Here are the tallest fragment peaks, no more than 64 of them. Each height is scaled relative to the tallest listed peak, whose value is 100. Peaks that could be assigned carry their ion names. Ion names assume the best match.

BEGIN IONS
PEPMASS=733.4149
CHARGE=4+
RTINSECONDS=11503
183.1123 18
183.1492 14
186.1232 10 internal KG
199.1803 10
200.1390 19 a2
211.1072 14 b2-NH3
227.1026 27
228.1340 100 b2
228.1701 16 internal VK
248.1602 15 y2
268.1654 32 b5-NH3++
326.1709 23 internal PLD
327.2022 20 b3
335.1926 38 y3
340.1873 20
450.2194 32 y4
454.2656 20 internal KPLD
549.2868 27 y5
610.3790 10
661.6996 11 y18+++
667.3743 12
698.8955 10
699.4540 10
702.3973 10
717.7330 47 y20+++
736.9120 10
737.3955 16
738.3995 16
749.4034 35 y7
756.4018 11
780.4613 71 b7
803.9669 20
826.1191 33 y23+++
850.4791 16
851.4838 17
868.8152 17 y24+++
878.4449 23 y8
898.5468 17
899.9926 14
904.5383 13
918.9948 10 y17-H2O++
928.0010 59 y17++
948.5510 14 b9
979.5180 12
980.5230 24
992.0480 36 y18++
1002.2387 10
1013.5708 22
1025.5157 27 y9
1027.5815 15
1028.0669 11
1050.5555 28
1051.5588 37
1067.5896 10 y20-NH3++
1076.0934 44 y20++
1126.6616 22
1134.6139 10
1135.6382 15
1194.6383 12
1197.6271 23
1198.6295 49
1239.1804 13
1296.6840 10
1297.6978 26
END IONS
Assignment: LNVKPLDPAKGFVRISAVFESIVDSTK (prob. 0.99)
Modifications: none | Molecular formula: C134H220N34O39 | Theoretical neutral mass: 2929.6277 Da | Share of listed intensity explained: 56% | Bond coverage: 13 of 26 | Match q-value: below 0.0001 | Taxon: Chlorobaculum tepidum | Order not fixed by the main ion series: L1-N2, P5-D7, P8-A9, G11-V18, S21-I22, T26-K27

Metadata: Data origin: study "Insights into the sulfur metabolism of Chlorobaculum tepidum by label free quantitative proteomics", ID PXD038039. The specimen is from Chlorobaculum tepidum TLS. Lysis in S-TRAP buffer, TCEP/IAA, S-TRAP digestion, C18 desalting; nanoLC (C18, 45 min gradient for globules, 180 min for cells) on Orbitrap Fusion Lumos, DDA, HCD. Experimental condition: material: whole cell lysate; time: 20 hours post incubation. For digestion, trypsin was used. Ions fragmented via HCD.